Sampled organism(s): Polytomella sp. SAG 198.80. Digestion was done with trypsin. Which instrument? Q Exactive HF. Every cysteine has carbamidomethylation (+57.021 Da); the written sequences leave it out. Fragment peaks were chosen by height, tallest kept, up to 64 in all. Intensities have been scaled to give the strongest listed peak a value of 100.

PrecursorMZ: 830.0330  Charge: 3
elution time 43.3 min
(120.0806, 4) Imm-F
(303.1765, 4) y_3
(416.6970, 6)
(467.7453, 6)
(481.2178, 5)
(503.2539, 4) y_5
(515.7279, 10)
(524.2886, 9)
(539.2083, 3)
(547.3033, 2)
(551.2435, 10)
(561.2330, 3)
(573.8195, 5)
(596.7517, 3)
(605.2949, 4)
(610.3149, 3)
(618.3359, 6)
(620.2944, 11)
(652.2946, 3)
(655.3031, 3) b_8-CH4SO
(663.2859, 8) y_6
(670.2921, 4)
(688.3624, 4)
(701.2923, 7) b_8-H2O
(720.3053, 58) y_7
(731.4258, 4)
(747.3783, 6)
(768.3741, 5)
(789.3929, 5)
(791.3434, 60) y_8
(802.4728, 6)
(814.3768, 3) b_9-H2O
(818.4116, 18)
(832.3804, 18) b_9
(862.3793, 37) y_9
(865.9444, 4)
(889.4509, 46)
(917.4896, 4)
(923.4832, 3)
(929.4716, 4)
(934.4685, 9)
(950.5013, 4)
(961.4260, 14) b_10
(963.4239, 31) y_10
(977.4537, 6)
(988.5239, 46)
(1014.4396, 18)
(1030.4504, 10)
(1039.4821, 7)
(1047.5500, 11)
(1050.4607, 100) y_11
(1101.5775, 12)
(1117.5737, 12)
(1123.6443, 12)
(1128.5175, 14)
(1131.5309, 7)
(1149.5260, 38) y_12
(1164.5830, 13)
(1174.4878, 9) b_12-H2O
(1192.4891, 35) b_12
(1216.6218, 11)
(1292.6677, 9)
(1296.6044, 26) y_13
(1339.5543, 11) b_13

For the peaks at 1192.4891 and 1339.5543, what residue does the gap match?
A residue mass of 147.0684, that of phenylalanine (F), matches the observed gap of 147.0652.

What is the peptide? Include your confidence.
{"AM(+15.99)GGATDVIECAFVSTAAGCAEGAR": "99%"}

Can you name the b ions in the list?
b9, b10, b12 and b13.

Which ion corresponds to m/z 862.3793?
The identity of the m/z 862.3793 peak is y_9: the last 9 residues (AAGCAEGAR), charge 1+.

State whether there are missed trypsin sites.
None were missed.